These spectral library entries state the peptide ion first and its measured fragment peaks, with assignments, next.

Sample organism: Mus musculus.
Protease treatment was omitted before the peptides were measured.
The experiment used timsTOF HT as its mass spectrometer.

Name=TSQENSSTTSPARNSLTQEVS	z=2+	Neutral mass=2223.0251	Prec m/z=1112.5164
peak_mz    int [%]    ion
147.311    6
338.132    6
371.193    7
444.212    6          y4-H2O
445.191    20         y4-NH3
459.228    12
462.223    7          y4
499.258    10
501.198    18
541.197    10
563.262    7
563.269    6          y5
647.273    11         b6
650.793    5
676.360    7          y6
702.322    6
731.332    12         b14 2+
734.300    19         b7
763.403    9
764.386    10
865.235    7
870.174    7
888.469    21
919.373    6          b9-NH3
928.437    6
936.369    8
937.134    6
937.392    5
937.437    6          b18-NH3 2+
939.424    6
946.432    12
963.967    7
966.062    7
992.958    9
1006.407   9          b10-NH3
1010.471   38         b19 2+
1011.457   16
1019.012   7
1023.415   7          b10
1025.450   6
1041.978   8
1046.494   10
1050.984   11         b20-H2O 2+
1051.524   6
1060.000   100        b20 2+
1060.530   10
1061.992   8          y20 2+
1066.512   5
1068.042   6
1085.990   11
1095.015   9
1096.939   10
1099.141   17
1103.489   6
1104.500   26
1115.500   6
1116.852   6
1117.573   10
1157.406   6
1201.616   8          y11
1202.645   7
1288.627   8          y12
1355.568   9
1462.443   6
END
Probability: 0.99